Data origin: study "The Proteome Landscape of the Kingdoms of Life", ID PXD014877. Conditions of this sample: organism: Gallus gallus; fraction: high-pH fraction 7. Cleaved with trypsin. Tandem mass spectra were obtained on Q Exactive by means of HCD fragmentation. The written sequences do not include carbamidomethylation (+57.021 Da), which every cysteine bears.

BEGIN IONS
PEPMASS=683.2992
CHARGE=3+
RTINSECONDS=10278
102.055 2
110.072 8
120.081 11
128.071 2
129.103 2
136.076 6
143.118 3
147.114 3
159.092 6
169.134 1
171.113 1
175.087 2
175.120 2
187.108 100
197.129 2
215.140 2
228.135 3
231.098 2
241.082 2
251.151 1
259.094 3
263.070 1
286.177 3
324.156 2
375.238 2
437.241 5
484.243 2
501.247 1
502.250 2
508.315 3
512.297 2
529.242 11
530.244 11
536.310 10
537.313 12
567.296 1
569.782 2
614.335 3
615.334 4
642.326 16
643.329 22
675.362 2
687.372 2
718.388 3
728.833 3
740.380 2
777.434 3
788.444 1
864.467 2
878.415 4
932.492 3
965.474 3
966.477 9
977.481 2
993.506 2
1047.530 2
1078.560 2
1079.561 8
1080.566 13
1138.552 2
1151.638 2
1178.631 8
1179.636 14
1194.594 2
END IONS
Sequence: EEFWDM[Oxidation]FDGSLYHSLR
Match probability: 99%
Error: -1.2 ppm
Intensity explained: 16%
Bonds covered: 10 of 15
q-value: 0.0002
Residues whose order the peaks leave open: F3-W4, D5-M6, G9-S10, S14-L15
Matched peaks: imm. F = 120.081, imm. H = 110.072, imm. Y = 136.076, imm. W = 159.092, b2 = 259.094, y8 = 932.492, y12(2+) = 728.833, a2 = 231.098, y4 = 512.297, y3 = 375.238, y9 = 1047.530, y5 = 675.362, a1 = 102.055, y1 = 175.120, b2-18 = 241.082, y10 = 1194.594, y6 = 788.444